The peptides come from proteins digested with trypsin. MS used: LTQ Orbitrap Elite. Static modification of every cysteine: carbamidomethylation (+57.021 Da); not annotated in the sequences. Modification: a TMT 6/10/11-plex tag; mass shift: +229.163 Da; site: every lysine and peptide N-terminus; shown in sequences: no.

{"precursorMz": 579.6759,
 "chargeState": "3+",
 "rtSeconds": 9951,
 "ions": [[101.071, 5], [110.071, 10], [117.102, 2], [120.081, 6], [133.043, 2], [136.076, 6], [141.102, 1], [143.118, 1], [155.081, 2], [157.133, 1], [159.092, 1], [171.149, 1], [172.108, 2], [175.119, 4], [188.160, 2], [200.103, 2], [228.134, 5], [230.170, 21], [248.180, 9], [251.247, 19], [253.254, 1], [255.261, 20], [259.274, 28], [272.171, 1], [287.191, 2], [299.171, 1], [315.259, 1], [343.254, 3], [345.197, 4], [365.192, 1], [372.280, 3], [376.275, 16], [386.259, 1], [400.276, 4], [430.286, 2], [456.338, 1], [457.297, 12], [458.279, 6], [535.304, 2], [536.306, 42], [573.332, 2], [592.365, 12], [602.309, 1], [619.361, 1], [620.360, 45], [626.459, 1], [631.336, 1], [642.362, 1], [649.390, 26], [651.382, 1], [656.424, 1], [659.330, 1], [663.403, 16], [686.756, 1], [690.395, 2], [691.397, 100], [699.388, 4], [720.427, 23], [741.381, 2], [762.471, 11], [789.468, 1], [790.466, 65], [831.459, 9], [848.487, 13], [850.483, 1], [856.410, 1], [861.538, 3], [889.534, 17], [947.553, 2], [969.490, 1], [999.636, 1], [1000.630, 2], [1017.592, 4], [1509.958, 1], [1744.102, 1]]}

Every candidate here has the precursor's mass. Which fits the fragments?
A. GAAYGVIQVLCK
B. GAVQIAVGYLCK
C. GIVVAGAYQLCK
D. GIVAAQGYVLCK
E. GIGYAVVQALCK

Option E: GIGYAVVQALCK. Matching the b and y ions to the spectrum gives 5 for A, 6 for B, 5 for C, 5 for D and 14 for E.

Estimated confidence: almost certain, 99%
Ions assigned: {"101.07": "imm(Q)", "133.04": "imm(C(cam))", "136.08": "imm(Y)", "172.11": "QA-CO internal", "200.10": "QA internal", "228.13": "VQ internal", "230.17": "tag ion", "287.19": "b1", "299.17": "VQA internal", "372.28": "a2", "376.28": "y1", "400.28": "b2", "457.30": "b3", "536.31": "y2", "592.37": "a4", "620.36": "b4", "649.39": "y3", "663.40": "a5", "691.40": "b5", "720.43": "y4", "762.47": "a6", "790.47": "b6", "831.46": "y5-NH3", "848.49": "y5", "861.54": "a7", "889.53": "b7", "947.55": "y6", "1017.59": "b8"}